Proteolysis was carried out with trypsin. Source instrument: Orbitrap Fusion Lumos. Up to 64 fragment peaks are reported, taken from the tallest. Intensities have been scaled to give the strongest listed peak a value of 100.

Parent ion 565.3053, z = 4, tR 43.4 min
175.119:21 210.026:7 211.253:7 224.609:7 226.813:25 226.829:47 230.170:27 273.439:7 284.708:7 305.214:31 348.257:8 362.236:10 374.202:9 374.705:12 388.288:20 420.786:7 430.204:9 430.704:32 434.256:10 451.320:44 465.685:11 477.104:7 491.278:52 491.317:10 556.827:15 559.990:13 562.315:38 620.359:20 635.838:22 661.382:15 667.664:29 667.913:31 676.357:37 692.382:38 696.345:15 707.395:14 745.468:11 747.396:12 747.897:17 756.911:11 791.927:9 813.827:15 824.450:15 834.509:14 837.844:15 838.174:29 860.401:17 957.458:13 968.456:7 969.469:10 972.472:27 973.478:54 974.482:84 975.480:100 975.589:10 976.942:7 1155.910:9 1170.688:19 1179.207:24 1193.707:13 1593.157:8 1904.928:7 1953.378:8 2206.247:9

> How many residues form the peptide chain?
Length: 14 residues.

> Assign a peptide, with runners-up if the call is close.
{"(tmtpro)-GEANAQLQDRYEQK(tmtpro)": "secure, 99%"}

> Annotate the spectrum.
491.278 is b2+, 451.320 is y1+, 692.382 is y8++, 562.315 is b3+, 676.357 is b4+, 305.214 is tag ion, 635.838 is y7++, 747.897 is y9-NH3++, 747.396 is b5+, 362.236 is b1+, 791.927 is y10++

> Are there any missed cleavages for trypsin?
1 left uncut: after R10.

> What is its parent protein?
YicC family protein (Bd1567, Q6MMQ8), residues 178 to 191.